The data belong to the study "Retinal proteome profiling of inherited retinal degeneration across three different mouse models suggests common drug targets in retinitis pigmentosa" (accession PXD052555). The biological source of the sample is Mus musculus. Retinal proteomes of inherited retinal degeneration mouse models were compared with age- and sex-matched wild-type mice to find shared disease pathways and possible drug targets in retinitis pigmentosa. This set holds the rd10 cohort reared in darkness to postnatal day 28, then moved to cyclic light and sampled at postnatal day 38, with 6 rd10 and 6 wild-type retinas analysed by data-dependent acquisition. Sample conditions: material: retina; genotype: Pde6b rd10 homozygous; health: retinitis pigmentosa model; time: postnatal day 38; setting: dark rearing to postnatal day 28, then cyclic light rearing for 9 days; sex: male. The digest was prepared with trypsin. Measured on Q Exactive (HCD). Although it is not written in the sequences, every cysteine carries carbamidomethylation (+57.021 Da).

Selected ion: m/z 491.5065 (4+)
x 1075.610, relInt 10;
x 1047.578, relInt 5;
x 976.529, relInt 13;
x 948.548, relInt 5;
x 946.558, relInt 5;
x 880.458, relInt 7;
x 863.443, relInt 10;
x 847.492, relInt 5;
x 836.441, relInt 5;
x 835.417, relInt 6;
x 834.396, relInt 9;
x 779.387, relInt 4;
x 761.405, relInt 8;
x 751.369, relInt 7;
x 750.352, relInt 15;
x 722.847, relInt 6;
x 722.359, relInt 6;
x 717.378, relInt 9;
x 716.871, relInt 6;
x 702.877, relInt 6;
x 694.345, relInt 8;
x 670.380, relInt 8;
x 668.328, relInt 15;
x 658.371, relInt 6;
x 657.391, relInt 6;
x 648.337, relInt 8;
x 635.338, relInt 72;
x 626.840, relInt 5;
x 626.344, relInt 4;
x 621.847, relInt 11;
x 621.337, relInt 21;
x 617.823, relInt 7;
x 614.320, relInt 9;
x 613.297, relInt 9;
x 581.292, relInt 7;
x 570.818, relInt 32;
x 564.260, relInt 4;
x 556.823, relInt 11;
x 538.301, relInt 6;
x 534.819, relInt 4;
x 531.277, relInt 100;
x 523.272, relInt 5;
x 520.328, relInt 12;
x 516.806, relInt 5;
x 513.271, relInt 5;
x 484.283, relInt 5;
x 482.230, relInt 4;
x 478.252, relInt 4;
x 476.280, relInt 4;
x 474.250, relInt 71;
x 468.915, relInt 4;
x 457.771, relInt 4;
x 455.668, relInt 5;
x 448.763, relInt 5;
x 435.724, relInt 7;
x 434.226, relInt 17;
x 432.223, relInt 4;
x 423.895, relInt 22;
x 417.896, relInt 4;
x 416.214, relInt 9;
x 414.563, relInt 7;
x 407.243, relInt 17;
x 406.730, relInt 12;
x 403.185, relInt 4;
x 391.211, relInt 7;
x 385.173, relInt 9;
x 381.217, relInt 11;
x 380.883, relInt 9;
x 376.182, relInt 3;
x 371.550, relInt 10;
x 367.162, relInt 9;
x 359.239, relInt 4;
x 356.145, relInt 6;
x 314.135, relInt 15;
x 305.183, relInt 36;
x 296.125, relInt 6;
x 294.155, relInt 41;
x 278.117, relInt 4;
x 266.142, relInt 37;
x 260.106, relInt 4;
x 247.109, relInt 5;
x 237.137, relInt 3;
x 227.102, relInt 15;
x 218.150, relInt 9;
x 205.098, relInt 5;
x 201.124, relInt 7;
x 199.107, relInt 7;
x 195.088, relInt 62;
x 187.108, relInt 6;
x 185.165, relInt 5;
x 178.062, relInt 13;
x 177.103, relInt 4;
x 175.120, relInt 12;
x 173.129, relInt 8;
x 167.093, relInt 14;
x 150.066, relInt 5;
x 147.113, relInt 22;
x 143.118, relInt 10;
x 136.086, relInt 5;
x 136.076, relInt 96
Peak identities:
531.277 y5
136.076 Y immonium
635.338 b11 2+
195.088 b2
294.155 b3
266.142 y5 2+
305.183 y3
570.818 b10 2+
147.113 y1
423.895 b11 3+
407.243 b4
434.226 y4
314.135 internal PES
227.102 internal PE
167.093 a2
520.328 b5
381.217 b10 3+ 13C
416.214 y4-H2O
717.378 b12 2+ 13C
218.150 y2
380.883 b10 3+
385.173 internal PESA
694.345 y6
201.124 y2-NH3
199.107 internal TP
356.145 internal PEE
296.125 internal PES-H2O
716.871 b12 2+
722.359 y12 2+
657.391 b6
513.271 y5-H2O
626.840 b11-H2O 2+ 13C
448.763 b8-H2O 2+
403.185 y7-H2O 2+
457.771 b8 2+
626.344 b11-H2O 2+
478.252 b12 3+
237.137 internal HV
Interpretation: GHVLLHRTPEEYPESAK 99%
PTMs: none | Elemental formula: C87H135N25O27 | Calculated monoisotopic mass: 1961.9959 Da | Precursor error: +0.5 ppm | Bond coverage: 13 of 16 | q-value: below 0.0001 | Neutral mass: 1961.997 Da